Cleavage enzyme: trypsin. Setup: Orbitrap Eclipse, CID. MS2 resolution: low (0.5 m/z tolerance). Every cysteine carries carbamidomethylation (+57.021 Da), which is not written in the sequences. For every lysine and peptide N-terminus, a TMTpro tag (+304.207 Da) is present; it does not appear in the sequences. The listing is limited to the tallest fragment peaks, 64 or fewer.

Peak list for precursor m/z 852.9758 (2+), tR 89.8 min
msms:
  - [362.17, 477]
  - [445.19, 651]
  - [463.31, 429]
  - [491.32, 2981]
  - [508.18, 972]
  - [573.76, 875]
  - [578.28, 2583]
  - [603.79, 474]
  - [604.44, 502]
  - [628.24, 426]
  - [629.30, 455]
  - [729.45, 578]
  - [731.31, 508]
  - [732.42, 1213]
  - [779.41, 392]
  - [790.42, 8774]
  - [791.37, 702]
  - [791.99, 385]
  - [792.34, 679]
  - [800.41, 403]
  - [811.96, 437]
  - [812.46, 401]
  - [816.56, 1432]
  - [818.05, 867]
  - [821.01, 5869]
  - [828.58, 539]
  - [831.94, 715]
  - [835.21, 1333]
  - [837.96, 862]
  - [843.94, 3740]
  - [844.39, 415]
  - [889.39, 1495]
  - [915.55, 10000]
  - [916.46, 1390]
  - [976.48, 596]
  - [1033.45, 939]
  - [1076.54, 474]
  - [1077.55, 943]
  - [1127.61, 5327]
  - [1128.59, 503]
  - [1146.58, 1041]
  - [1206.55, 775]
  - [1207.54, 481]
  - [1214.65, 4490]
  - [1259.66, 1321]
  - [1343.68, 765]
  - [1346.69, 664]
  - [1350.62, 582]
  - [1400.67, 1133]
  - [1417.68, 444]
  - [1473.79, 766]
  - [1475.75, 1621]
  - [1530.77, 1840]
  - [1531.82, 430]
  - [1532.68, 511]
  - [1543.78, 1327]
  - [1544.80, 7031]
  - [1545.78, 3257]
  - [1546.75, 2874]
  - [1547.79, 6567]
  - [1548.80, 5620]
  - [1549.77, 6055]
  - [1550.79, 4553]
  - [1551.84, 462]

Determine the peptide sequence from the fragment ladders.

The precursor's neutral mass is 1703.937 Da, given m/z 852.9758 and charge 2+.

y ions: C-terminus first, starting mass water plus a proton (19.018):
y? 729.45: +710.43 = a stretch of undetermined residues
y? 816.56: +87.11 = S
y? 915.55: +98.99 = V
y? 1127.61: +212.06 = perhaps D + P, or L/I + V (order unknown)
y? 1214.65: +87.04 = S
y? 1343.68: +129.03 = E
Taking the last y ion from MH+ leaves 361.26 = G with the terminal +304.21

b series, reading in from the N-terminus, initial value a proton (1.007):
b1 362.17: +361.16 = G with the terminal +304.21
b2 491.32: +129.15 = E
b3 578.28: +86.96 = S
b5 790.42: +212.14 = perhaps D + P, or L/I + V (order unknown)
b6 889.39: +98.97 = V
b7 976.48: +87.09 = S
b8 1033.45: +56.97 = G
b9 1146.58: +113.13 = L/I
b10 1259.66: +113.08 = L/I
b11 1346.69: +87.03 = S
b12 1417.68: +70.99 = A
b13 1530.77: +113.09 = L/I
Step from the final b ion to the whole peptide (MH+ - H2O): 156.16 = R

These steps get as far as GES<gap 212.14>VSGLLSALR, leaving the gaps open. L is written for L/I.

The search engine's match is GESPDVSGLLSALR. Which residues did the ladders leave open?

PD accounts for the 212.14 gap (calc. 212.080).
Its calculated mass is 1703.938 Da, and the precursor gives 1703.937.

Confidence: almost certain, 99%
Fragment matches: 915.55: y9 | 790.42: b5 | 1127.61: y11 | 1214.65: y12 | 843.94: p-18(2+) | 491.32: b2 | 578.28: b3 | 1530.77: b13 | 889.39: b6 | 816.56: y8 | 916.46: y9 M+1 | 1259.66: b10 | 1400.67: b12-17 | 1146.58: b9 | 1033.45: b8 | 1343.68: y13 | 791.37: b5 M+1 | 1346.69: b11 | 976.48: b7 | 729.45: y7 | 362.17: b1 | 1417.68: b12 | 1531.82: b13 M+1 | 463.31: a2